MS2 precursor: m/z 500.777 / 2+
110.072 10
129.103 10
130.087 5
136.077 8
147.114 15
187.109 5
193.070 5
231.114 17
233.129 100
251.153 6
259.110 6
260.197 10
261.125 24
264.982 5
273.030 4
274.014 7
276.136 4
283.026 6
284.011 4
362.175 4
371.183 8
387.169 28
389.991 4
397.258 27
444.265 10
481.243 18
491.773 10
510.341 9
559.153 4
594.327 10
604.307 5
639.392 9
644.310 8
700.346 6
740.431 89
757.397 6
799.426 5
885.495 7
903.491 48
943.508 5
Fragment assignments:
y1+ +K	147.114
y2+ +L	260.197
y3+ +H	397.258
y4+ +I	510.341
y5+ +E	639.392
y6+ +T	740.431
y7+ +Y	903.491
b2+ +PY	261.125
b3+ +T	362.175
b5+ +EI	604.307
b6++ +H	371.183
y1-H2O+	129.103
y1-NH3+	130.087
y7-H2O+	885.495
a2+	233.129
parent-H2O++	491.773
internal-IH	251.153
internal-TEIH	481.243
H immonium	110.072
Y immonium	136.077
Best match: PYTEIHLK
Posterior probability: 0.99
Mods: none
Calculated mass: 999.5389 Da
Backbone bonds with an ion: 7 of 7
Protein: N-myc-interactor (NMI, Q13287)
Residues: 237-244
Species: Homo sapiens
Neutral mass: 999.539 Da

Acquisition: The biological source of the sample is Homo sapiens. Fragmentation type: HCD.